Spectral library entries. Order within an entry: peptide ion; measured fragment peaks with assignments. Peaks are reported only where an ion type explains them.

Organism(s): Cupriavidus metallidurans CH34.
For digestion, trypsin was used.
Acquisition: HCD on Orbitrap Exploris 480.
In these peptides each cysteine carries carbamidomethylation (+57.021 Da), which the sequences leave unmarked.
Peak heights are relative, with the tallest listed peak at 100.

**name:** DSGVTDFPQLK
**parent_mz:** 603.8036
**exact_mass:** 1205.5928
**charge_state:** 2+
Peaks
129.102: 37 = y1-H2O
130.086: 6 = y1-NH3
147.112: 13 = y1
157.097: 8 = internal GV
175.071: 29 = a2
183.113: 7 = internal VT-H2O
185.056: 46 = b2-H2O
198.124: 4 = internal PQ-CO
201.123: 3 = internal VT
203.066: 16 = b2
217.082: 7 = internal TD
226.118: 45 = internal PQ
242.077: 100 = b3-H2O
260.087: 37 = b3
260.196: 12 = y2
331.161: 19 = a4
339.202: 19 = internal PQL
359.157: 6 = b4
364.150: 6 = internal TDF
371.230: 6 = y3-NH3
373.185: 6 = internal FPQ
388.255: 4 = y3
485.308: 82 = y4
632.376: 47 = y5
747.403: 19 = y6
830.443: 4 = y7-H2O
848.451: 69 = y7
947.523: 5 = y8
1004.540: 9 = y9
Match confidence: 99%

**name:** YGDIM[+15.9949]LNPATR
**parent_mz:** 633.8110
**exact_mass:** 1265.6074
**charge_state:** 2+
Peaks
136.076: 100 = imm(Y)
175.119: 26 = y1
193.097: 29 = a2
221.091: 13 = b2
336.119: 60 = b3
427.233: 11 = y4-NH3
444.255: 60 = y4
558.300: 46 = y5
671.383: 62 = y6
754.419: 56 = y7-CH4SO
818.420: 38 = y7
867.507: 15 = y8-CH4SO
931.501: 9 = y8
1039.550: 18 = y10-CH4SO
1103.553: 10 = y10
Match confidence: 99%

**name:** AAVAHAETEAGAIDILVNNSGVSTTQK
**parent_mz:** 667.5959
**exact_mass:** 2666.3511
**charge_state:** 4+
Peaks
185.129: 30 = internal AI
185.164: 27 = internal LV-CO
186.123: 53 = internal VN-CO
199.180: 18 = internal IL-CO
200.103: 20 = internal AGA
201.123: 73 = internal ID-CO
213.159: 17 = internal LV
214.119: 16 = internal VN
227.176: 17 = internal IL
229.118: 74 = internal ID
230.113: 44 = internal TQ
242.151: 18 = b3
258.146: 16 = y2-NH3
275.171: 24 = y2
300.156: 24 = internal AID
342.202: 55 = internal IDI
357.177: 35 = internal GAID
376.220: 28 = y3
450.245: 16 = b5
477.268: 26 = y4
504.740: 38 = b11 2+
509.257: 17 = y10-H2O 2+
521.287: 24 = b6
540.256: 34 = b12 2+
564.299: 100 = y5
650.329: 49 = b7
654.308: 21 = b14 2+
663.369: 21 = y6
720.390: 88 = y7
733.363: 18 = b8-H2O
751.373: 26 = b8
807.421: 53 = y8
862.409: 26 = b9-H2O
880.416: 68 = b9
921.463: 35 = y9
951.453: 36 = b10
1000.508: 21 = y20-H2O 2+
1008.472: 71 = b11
1018.481: 33 = y10-NH3
1035.507: 65 = y10
1079.511: 84 = b12
1117.552: 18 = y11-NH3
1134.570: 39 = y11
1307.624: 46 = b14
Match confidence: 99%

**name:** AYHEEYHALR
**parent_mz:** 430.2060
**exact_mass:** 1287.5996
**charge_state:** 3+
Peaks
136.076: 100 = imm(Y)
175.119: 29 = y1
207.113: 34 = a2
209.104: 3 = internal HA
231.098: 5 = internal EE-CO
239.114: 10 = internal HE-CO
248.653: 24 = y4 2+
249.098: 4 = internal HE-H2O
259.094: 3 = internal EE
267.108: 19 = internal HE
273.137: 6 = internal YH-CO
288.203: 10 = y2
301.130: 12 = internal YH
330.187: 6 = y5 2+
342.213: 3 = y3-NH3
352.174: 30 = y8 3+
354.157: 5 = b3-H2O
359.240: 47 = y3
372.165: 6 = b3
378.140: 9 = internal HEE-H2O
396.153: 6 = internal HEE
406.527: 3 = y9 3+
406.861: 4 = y9 3+ 13C
450.223: 7 = y7-H2O 2+
459.231: 5 = y7 2+
479.272: 3 = y4-NH3
496.303: 16 = y4
501.209: 6 = b4
527.755: 23 = y8 2+
559.216: 11 = internal YHEE
630.252: 6 = b5
659.363: 13 = y5
788.407: 18 = y6
917.443: 26 = y7
Match confidence: 99%